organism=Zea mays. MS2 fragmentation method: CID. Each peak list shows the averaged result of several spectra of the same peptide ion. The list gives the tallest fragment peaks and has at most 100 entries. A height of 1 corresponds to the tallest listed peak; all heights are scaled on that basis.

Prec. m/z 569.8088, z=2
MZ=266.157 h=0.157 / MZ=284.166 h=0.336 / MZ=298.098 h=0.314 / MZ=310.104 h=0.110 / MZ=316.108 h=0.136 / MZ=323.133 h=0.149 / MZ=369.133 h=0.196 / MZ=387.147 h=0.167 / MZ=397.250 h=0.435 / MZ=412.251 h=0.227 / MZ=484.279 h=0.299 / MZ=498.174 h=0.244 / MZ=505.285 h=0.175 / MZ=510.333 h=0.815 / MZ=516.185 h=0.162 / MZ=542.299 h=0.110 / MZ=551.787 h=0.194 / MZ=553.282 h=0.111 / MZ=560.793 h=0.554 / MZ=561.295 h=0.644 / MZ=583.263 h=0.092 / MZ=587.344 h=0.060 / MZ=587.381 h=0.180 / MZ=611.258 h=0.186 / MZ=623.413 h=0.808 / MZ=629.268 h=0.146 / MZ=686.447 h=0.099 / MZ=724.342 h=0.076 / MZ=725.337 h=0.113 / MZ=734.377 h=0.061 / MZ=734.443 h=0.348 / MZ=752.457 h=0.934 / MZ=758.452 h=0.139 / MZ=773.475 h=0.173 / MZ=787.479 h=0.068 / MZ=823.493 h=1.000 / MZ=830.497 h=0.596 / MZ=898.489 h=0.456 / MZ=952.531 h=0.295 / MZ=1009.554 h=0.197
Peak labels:
284.166 y2 +HK
397.250 y3 +L
510.333 y4 +L
623.413 y5 +I
752.457 y6 +E
823.493 y7 +A
412.251 y7^2
952.531 y8 +E
1009.554 y9 +G
505.285 y9^2
316.108 b3 +EGE
387.147 b4 +A
516.185 b5 +E
629.268 b6 +I
266.157 y2-18
734.443 y6-18
298.098 b3-18
369.133 b4-18
498.174 b5-18
611.258 b6-18
724.342 b7-18
560.793 p-18^2
561.295 p-17^2
Leading candidate: EGEAEILLHK - 0.99
Modified residues: none | Formula: C50H83N13O17 | Share of listed intensity explained: 74%